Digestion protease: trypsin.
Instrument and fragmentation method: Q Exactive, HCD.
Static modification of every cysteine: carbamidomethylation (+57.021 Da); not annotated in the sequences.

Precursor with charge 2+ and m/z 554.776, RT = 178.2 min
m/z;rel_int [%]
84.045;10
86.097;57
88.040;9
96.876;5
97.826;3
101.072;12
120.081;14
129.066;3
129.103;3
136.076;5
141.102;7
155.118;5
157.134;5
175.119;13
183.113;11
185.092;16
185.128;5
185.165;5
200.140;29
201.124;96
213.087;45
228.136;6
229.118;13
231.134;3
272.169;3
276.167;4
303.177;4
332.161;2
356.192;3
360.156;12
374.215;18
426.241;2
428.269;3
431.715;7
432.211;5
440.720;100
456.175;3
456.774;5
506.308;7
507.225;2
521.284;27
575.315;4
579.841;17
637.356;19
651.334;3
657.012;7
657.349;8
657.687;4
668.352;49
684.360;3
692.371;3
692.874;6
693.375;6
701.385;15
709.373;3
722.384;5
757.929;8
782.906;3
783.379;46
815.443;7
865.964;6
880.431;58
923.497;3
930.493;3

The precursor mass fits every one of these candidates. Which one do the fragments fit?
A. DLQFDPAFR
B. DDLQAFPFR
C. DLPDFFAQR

Option C. The number of matched b and y ions is 4 for A, 2 for B and 9 for C.

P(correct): 99%
Peak labels: {"y7++": 440.720, "a2": 201.124, "y7": 880.431, "immonium L/I": 86.097, "y5": 668.352, "y6": 783.379, "int PD": 213.087, "y4": 521.284, "y3": 374.215, "int PD-CO": 185.092, "immonium F": 120.081, "b2": 229.118, "y1": 175.119, "immonium Q": 101.072, "int PDF": 360.156, "immonium Q-NH3": 84.045, "a1": 88.040, "y7-H2O++": 431.715, "y7-NH3++": 432.211, "y2": 303.177, "int PDFF": 507.225}